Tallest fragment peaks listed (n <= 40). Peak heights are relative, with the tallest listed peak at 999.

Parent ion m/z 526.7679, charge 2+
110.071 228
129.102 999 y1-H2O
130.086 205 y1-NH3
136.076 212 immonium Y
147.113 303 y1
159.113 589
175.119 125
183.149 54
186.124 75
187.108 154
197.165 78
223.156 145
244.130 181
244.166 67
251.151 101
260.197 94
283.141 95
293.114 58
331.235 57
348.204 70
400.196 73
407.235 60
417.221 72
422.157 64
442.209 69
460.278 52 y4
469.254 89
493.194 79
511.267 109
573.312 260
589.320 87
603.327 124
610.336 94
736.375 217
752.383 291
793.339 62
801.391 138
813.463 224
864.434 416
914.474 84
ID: VTNDYALEK
Estimated probability: 0.75
Competing matches: KDDITEFGK (prob. 0.05)
More than one sequence is compatible with the scan.
Looks chimeric with: SVGAYGVNGAR/2 at m/z 525.77, with 175.119: y1, 187.108: b2, 244.130: b3, 417.221: y4, 573.312: y6, 736.375: y7, 864.434: y9

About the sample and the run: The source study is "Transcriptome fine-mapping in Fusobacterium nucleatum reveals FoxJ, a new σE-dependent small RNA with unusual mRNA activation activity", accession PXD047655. Sampled organism(s): Fusobacterium nucleatum subsp. nucleatum ATCC 23726. Sample conditions: strain: ATCC 23726; material: cells; genome: NZ_CP028109.1. Proteins were cut into peptides with trypsin. MS/MS on Orbitrap Fusion, fragmentation by HCD.